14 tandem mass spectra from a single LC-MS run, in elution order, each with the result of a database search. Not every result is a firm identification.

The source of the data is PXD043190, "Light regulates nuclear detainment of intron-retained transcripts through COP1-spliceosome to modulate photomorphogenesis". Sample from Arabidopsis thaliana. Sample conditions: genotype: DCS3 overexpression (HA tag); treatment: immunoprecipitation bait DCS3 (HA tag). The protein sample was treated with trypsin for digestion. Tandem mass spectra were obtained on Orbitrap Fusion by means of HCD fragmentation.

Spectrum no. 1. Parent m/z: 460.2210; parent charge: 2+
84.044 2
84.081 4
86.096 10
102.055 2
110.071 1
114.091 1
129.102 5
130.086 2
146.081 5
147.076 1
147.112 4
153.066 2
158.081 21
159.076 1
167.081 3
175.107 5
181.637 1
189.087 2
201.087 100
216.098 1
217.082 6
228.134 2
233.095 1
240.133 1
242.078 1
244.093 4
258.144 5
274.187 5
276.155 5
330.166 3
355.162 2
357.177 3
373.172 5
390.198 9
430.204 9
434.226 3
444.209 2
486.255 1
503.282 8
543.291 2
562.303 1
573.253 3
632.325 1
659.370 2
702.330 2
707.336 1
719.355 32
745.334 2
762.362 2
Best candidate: EASELENK 0.45; else EASELNEK 0.40; else something else 0.15
The peaks leave doubt about the order of one residue pair.
Interpreted peaks for the first candidate:
84.044  imm. E-H2O
84.081  imm. K-NH3
86.096  imm. L/I
102.055  a1
129.102  y1-H2O
130.086  y1-NH3
147.112  y1
159.076  int(AS)
189.087  int(SE-CO)
201.087  b2
216.098  int(EN-CO)
217.082  int(SE)
244.093  int(EN)
330.166  int(SEL)
357.177  int(LEN)
373.172  y3-NH3
390.198  y3
486.255  y4-NH3
503.282  y4
632.325  y5
702.330  y6-NH3
719.355  y6

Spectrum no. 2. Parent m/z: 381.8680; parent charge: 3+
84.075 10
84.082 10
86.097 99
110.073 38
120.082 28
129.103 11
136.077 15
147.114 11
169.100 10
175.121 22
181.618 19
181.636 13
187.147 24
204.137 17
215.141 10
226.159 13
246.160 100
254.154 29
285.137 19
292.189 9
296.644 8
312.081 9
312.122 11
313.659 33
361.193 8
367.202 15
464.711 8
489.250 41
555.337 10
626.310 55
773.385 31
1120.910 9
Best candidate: unassigned

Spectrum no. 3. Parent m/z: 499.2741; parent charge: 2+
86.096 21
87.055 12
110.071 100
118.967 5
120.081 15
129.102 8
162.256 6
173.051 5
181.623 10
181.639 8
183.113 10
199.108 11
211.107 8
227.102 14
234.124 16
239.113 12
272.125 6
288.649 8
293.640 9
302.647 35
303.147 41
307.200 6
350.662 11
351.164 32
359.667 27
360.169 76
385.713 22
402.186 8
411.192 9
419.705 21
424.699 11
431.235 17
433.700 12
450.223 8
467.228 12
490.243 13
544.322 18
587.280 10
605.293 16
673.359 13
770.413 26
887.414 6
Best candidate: LNPEIAGAGR 0.90
Calculated monoisotopic mass: 996.5352 Da
Interpreted peaks:
86.096  imm. L/I
87.055  imm. N
211.107  b2-NH3
385.713  y8(2+)
431.235  y5
544.322  y6
673.359  y7
770.413  y8

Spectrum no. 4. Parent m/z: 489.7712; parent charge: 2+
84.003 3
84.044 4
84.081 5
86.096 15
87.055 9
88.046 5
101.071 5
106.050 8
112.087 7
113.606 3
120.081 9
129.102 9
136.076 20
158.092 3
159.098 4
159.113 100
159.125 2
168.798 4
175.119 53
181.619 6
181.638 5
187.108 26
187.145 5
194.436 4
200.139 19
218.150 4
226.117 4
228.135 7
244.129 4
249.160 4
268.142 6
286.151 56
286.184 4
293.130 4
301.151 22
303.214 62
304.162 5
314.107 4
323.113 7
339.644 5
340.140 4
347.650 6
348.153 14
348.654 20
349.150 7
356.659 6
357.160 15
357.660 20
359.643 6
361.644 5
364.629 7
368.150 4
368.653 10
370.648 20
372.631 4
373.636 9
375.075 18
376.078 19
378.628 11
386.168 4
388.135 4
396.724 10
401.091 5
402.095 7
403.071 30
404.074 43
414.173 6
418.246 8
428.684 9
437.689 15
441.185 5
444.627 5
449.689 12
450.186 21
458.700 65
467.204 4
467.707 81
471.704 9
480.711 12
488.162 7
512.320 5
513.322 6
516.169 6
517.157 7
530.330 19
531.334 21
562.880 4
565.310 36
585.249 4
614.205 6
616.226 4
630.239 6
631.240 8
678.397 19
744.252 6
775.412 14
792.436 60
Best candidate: GKDFLDKR 0.55; else something else 0.45
Interpreted peaks:
84.081  imm. K-NH3
86.096  imm. L/I
112.087  imm. R-NH3
120.081  imm. F
158.092  y1-NH3
175.119  y1
286.184  y2-NH3
301.151  b3
303.214  y2
418.246  y3
513.322  y4-H2O
531.334  y4
678.397  y5
775.412  y6-H2O

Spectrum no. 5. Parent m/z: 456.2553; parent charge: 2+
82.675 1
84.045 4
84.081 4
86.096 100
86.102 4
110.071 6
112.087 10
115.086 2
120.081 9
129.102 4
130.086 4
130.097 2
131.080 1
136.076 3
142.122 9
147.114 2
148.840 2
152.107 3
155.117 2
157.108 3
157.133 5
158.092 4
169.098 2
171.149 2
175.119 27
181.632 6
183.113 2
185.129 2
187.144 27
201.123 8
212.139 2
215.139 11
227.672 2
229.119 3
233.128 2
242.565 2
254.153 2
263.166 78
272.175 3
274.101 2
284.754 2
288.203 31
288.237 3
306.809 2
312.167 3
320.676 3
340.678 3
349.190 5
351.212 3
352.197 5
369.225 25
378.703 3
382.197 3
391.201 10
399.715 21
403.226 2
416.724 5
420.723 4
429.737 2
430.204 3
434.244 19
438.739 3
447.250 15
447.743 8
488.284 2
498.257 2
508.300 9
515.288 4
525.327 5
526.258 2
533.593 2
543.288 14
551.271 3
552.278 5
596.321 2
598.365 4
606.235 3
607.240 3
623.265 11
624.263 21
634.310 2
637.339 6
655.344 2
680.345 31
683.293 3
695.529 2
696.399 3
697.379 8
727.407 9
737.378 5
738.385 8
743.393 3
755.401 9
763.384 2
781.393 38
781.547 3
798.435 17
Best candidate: no confident match

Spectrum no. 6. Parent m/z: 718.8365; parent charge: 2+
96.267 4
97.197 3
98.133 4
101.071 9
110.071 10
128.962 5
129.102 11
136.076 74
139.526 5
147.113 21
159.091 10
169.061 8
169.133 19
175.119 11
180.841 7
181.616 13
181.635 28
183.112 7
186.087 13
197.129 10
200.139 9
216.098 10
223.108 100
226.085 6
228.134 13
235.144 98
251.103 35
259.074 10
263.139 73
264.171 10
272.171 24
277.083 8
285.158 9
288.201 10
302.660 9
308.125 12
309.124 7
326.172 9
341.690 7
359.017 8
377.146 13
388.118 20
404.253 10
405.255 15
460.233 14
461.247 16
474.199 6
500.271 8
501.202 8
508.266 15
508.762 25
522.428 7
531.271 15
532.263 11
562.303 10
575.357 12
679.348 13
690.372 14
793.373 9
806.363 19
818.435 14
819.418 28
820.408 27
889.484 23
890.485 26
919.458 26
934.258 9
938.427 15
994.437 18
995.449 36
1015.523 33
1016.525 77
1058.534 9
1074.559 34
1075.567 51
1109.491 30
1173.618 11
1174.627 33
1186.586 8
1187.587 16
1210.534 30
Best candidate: not identified

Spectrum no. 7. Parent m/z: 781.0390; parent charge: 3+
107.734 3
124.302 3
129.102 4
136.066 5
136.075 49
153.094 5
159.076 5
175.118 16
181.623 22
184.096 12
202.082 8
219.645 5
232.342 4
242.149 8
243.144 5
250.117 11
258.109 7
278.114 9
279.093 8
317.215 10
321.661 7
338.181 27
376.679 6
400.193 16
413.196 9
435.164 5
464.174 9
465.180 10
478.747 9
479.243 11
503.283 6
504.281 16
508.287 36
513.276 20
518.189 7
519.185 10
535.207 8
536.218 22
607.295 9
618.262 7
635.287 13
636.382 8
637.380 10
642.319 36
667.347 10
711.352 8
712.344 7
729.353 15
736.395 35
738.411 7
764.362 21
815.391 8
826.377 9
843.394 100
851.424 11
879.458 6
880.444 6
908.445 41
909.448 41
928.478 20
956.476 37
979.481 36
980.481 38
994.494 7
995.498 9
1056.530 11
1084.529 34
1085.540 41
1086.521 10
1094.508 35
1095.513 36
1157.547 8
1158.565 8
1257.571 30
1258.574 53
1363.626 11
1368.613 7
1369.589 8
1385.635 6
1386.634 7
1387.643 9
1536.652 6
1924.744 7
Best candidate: unassigned

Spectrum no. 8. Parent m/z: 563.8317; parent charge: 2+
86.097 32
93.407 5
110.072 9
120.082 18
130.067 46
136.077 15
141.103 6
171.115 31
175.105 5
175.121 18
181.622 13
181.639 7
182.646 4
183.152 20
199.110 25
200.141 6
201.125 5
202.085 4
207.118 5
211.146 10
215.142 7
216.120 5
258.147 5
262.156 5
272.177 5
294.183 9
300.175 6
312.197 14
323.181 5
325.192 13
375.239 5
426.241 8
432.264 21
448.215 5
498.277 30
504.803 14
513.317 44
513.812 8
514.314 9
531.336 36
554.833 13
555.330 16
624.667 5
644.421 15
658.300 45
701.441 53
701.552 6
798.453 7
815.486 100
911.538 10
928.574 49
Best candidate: no peptide assigned

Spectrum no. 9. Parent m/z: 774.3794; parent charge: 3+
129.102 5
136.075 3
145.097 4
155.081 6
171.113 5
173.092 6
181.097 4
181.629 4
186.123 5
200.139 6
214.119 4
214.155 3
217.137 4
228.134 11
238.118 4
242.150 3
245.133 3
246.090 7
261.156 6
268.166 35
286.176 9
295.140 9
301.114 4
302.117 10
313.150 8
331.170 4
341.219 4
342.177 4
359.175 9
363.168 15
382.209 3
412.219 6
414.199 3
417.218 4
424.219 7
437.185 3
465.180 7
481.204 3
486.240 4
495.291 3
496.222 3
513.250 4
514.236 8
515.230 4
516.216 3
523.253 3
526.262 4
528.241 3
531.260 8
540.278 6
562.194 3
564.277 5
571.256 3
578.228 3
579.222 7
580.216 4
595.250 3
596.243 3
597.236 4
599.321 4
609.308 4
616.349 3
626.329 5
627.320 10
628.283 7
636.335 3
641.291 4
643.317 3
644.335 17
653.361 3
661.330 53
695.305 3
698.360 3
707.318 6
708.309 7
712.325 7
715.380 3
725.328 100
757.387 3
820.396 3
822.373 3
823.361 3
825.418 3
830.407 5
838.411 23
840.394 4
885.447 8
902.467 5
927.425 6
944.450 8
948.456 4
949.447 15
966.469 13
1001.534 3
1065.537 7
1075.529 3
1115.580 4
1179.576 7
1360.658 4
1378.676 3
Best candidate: no reliable match

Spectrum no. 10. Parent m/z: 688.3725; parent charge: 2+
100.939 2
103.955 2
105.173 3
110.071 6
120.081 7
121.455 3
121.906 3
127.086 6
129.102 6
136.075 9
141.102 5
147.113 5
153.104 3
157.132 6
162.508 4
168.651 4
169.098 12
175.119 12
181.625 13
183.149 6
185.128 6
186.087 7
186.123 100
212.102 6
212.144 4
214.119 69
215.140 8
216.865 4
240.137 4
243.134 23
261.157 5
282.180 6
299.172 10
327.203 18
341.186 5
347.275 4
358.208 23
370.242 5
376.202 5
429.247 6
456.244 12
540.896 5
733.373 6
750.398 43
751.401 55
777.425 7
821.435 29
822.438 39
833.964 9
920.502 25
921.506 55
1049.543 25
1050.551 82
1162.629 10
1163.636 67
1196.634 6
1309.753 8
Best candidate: unassigned

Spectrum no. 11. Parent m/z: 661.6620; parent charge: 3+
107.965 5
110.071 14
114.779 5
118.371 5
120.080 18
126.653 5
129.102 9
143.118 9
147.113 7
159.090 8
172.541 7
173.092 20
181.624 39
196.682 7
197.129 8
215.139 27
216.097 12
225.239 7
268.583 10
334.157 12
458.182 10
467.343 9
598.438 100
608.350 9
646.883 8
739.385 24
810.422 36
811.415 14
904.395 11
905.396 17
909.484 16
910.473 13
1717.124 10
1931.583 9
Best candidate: ELTSTAGEDVAVAMNTFVK 0.90
Calculated monoisotopic mass: 1981.9667 Da
Interpreted peaks:
120.080  imm. F
129.102  y1-H2O
147.113  y1
197.129  y3(2+)
215.139  a2
608.350  y5
739.385  y6
810.422  y7
904.395  b9
909.484  y8

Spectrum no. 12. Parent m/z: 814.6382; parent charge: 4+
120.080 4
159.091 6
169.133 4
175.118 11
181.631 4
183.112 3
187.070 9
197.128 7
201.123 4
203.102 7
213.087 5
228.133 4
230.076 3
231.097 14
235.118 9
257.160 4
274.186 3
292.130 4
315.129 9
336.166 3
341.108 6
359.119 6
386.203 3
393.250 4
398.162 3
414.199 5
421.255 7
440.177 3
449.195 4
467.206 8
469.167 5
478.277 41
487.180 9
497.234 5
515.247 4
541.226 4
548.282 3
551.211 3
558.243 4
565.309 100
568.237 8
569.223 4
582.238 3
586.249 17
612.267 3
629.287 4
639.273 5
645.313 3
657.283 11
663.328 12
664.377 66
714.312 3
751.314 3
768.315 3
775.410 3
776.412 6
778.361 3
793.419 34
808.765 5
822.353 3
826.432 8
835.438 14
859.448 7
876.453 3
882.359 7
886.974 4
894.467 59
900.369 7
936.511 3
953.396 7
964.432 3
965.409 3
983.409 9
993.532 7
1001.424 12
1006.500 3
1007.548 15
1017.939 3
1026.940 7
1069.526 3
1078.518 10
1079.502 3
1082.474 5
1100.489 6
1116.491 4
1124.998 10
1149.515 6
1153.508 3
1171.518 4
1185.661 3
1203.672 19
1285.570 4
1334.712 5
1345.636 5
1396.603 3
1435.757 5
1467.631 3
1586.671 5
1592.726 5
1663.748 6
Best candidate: unknown

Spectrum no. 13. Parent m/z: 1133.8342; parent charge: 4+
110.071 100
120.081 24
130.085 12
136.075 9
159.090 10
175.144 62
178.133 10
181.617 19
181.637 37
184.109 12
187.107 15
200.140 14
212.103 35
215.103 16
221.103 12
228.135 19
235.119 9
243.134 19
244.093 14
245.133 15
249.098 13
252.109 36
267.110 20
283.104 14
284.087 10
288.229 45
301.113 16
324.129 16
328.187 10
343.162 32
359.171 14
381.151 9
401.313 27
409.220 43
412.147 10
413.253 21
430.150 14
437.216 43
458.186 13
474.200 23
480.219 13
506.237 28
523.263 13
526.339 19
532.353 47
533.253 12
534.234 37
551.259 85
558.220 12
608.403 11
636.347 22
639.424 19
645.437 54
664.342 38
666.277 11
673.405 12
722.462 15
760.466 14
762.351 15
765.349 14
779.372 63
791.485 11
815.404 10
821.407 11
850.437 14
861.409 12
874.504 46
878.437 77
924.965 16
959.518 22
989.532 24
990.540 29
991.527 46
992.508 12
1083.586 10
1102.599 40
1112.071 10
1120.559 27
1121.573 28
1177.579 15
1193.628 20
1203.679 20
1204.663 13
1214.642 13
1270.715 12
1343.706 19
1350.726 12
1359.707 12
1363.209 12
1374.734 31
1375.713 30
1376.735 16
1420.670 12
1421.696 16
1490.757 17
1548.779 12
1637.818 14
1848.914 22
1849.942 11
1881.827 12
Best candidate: unassigned

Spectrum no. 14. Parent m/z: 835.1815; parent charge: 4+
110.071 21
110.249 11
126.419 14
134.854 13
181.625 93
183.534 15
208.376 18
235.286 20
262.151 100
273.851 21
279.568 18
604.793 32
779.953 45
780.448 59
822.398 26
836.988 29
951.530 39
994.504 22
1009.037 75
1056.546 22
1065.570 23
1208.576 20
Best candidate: no reliable match